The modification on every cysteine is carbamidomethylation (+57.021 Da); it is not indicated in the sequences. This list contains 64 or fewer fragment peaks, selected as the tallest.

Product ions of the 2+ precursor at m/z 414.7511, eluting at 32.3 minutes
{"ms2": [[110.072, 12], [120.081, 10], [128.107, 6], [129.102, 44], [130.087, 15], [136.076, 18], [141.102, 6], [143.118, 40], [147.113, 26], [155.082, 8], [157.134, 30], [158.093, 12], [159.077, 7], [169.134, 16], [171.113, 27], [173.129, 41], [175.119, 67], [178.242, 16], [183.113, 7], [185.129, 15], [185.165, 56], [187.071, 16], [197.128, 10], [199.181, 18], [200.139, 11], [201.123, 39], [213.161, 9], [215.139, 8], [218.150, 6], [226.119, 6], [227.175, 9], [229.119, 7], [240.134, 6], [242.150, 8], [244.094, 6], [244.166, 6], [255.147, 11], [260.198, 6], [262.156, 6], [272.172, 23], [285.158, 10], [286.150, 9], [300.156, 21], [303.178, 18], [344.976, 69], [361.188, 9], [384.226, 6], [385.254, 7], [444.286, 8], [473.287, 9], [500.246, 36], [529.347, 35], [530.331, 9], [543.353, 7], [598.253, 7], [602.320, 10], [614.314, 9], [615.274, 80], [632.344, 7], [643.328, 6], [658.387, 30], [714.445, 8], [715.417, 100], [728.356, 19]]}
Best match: LGELIQR
Certainty: 90%
Other possibilities: none close
Elemental formula: C36H65N11O11 | Precursor error: +1.4 ppm | Matched intensity: 30% | Neutral mass: 827.488 Da
Peak labels: a2 (143.118), y1-NH3 (158.093), b2 (171.113), y1 (175.119), y2-NH3 (286.150), b3 (300.156), y2 (303.178), y4 (529.347), y5 (658.387), y6 (715.417)

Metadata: Species of origin: Moorella thermoacetica ATCC 39073. Conditions of this sample: strain: ATCC 39073. Digestion of the proteins employed trypsin. The peptide ions were fragmented by HCD; the mass spectrometer was Orbitrap Fusion Lumos.